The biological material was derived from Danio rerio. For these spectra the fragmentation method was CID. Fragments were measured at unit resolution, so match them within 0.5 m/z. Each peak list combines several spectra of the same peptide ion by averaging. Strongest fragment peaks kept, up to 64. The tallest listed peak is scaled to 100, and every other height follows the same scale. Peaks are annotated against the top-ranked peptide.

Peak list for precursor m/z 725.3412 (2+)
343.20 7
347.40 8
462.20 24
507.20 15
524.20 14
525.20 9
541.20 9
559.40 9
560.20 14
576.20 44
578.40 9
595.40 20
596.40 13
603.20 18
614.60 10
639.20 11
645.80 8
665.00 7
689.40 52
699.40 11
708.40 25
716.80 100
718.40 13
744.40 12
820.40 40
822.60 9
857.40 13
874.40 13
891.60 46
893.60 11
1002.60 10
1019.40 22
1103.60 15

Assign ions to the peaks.
347.40 = y3; 462.20 = y4; 576.20 = y5; 689.40 = y6; 820.40 = y7; 891.60 = y8; 1019.40 = y9; 559.40 = b6; 874.40 = b9; 1103.60 = b11; 343.20 = b4-NH3; 541.20 = b6-H2O; 744.40 = b8-NH3; 857.40 = b9-NH3; 716.80 = p-H2O^2

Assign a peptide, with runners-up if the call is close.
TGSNAQAMLNDTAR
Confidence: high